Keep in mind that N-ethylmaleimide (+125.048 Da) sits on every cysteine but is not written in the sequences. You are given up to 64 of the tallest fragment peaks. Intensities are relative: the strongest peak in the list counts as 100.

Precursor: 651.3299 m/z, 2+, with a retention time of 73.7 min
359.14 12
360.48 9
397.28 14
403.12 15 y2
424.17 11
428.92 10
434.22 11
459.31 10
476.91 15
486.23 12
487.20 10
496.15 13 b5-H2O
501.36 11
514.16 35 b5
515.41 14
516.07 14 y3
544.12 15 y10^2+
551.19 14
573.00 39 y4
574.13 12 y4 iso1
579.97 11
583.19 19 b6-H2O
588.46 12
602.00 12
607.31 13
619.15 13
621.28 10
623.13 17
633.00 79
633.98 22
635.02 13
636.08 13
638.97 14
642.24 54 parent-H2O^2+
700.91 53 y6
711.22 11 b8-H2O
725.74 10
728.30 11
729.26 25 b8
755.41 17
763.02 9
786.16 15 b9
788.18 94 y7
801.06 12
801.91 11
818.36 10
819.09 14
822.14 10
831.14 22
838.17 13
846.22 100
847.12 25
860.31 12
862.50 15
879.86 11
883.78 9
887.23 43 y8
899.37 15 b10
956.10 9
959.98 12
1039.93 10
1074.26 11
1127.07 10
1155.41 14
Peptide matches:
  DVSLVSGAGICR	0.99
Precursor error: +0.5 ppm
Intensity explained: 38%
Cleavages seen: 7 of 11
Precursor neutral mass: 1300.645 Da
Order not shown by the fragments: D1-V2, S3-L4, G7-A8, C11-R12

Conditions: Proteins were subjected to digestion with trypsin. Run on Orbitrap Fusion Lumos, fragmented with CID. The fragment scans are low resolution (about ±0.5 m/z).